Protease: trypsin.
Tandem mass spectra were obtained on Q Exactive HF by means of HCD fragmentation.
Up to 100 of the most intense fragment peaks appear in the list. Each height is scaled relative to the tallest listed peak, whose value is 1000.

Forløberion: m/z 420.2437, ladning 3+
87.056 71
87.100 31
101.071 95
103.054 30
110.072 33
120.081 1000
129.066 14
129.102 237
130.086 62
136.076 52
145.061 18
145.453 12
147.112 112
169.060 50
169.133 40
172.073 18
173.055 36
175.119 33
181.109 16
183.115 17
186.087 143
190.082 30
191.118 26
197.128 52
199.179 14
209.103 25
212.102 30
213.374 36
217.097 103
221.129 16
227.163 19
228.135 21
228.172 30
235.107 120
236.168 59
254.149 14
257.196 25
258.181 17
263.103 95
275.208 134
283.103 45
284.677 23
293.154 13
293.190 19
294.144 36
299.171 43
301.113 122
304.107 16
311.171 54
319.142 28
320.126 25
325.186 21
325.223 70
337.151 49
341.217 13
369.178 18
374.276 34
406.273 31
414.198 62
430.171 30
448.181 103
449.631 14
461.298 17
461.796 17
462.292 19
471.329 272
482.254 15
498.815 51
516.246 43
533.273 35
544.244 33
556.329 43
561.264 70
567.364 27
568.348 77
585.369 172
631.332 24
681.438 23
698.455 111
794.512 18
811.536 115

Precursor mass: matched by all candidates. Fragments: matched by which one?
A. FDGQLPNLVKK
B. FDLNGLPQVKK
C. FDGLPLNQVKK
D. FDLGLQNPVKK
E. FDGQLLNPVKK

The answer is FDGQLLNPVKK, option E. Matched b and y fragment ions: 12 for A, 6 for B, 7 for C, 10 for D and 16 for E.

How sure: confident
Marked peaks: 87.056 (immonium N), 101.071 (immonium Q), 120.081 (immonium F), 129.102 (y1-H2O), 130.086 (y1-NH3), 145.061 (internal-DG-CO), 147.112 (y1), 169.133 (internal-PV-CO), 173.055 (internal-DG), 186.087 (internal-GQ), 197.128 (internal-PV), 212.102 (internal-NP), 228.135 (internal-LN), 228.172 (internal-VK), 235.107 (a2), 236.168 (y4++), 257.196 (y2-H2O), 258.181 (y2-NH3), 263.103 (b2), 275.208 (y2), 284.677 (y5-NH3++), 293.190 (y5++), 299.171 (internal-GQL), 301.113 (internal-DGQ), 311.171 (internal-NPV), 320.126 (b3), 325.186 (internal-LNP), 325.223 (internal-PVK), 341.217 (y6-NH3++), 374.276 (y3), 406.273 (y7++), 414.198 (internal-DGQL), 430.171 (b4-H2O), 448.181 (b4), 461.796 (y8-NH3++), 471.329 (y4), 498.815 (y9++), 533.273 (a5), 544.244 (b5-NH3), 556.329 (y10++), 561.264 (b5), 568.348 (y5-NH3), 585.369 (y5), 681.438 (y6-NH3), 698.455 (y6), 794.512 (y7-NH3), 811.536 (y7)